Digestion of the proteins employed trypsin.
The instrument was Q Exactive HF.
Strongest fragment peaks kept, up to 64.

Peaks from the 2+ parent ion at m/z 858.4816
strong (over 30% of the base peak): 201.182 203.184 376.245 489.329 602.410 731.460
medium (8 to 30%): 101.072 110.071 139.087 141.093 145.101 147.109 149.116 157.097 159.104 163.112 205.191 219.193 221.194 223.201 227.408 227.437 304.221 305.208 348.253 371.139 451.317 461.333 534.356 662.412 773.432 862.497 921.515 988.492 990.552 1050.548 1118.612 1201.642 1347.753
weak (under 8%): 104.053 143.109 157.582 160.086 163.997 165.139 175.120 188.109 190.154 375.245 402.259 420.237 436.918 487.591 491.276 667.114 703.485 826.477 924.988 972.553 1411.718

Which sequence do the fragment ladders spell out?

The precursor ion (m/z 858.4816, charge 2+) has a neutral mass of 1714.949 Da.

Take a proton (1.007) as the start and read the b series from the N-terminus:
b1 376.245: +375.238 = A with the terminal +304.21
b2 489.329: +113.084 = L/I
b3 602.410: +113.081 = L/I
b4 731.460: +129.050 = E
b5 862.497: +131.037 = M
b6 990.552: +128.055 = Q
b7 1118.612: +128.060 = Q
Last b ion to whole peptide (MH+, less water): 579.33 = tentatively K(+304.21) + M(+15.99), order unknown

These singly charged ions give only part of the sequence: [+304.2054]-ALLEMQQ[579.33]. L stands for leucine or isoleucine, which have the same mass.

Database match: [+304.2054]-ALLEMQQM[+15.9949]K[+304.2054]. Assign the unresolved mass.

579.33 Da is M[+15.9949]K[+304.2054], whose residues add up to 579.336.
The peptide's calculated mass is 1714.957 Da.

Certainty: near certain
Assignments: immonium Q = 101.07, immonium M = 104.05, whole tag = 305.21, a_1 = 348.25, b_1 = 376.25, y_1 = 451.32, a_2 = 461.33, b_2 = 489.33, b_3 = 602.41, y_3-CH4SO = 662.41, b_4 = 731.46, parent-CH4SO++ = 826.48, b_5 = 862.50, b_6-H2O = 972.55, b_6 = 990.55, y_6-CH4SO = 1050.55, b_7 = 1118.61, b_8-CH4SO = 1201.64